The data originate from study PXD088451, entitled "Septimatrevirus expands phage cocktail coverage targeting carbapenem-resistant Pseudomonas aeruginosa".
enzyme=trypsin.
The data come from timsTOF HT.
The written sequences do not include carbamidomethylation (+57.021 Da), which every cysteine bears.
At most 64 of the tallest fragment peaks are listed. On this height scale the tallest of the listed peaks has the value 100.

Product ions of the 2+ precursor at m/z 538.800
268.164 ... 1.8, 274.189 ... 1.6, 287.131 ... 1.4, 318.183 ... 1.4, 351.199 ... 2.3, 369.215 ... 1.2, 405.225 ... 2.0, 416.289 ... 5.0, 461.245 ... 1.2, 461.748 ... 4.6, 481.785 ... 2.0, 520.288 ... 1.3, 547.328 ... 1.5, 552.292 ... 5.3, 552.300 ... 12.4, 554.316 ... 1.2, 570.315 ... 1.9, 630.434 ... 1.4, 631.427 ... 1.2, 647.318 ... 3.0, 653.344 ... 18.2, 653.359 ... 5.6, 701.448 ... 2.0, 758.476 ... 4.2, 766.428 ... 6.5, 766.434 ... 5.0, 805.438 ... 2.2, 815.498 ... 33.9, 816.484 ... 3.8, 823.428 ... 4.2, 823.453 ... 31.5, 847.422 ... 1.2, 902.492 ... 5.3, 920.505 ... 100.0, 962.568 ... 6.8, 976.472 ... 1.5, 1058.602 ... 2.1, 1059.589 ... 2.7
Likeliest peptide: GVPGLTFMVR - firm, 99%
Modifications: none
Calculated mass: 1075.5848 Da
Share of listed intensity explained: 63%
Order not shown by the fragments: G1-V2
Fragment ions:
PGL internal 268.164
y2 274.189
PGLT internal 369.215
y3 405.225
y4 552.300
y5 653.344
y6 766.428
y7-H2O 805.438
y7 823.453
b9 902.492
y8 920.505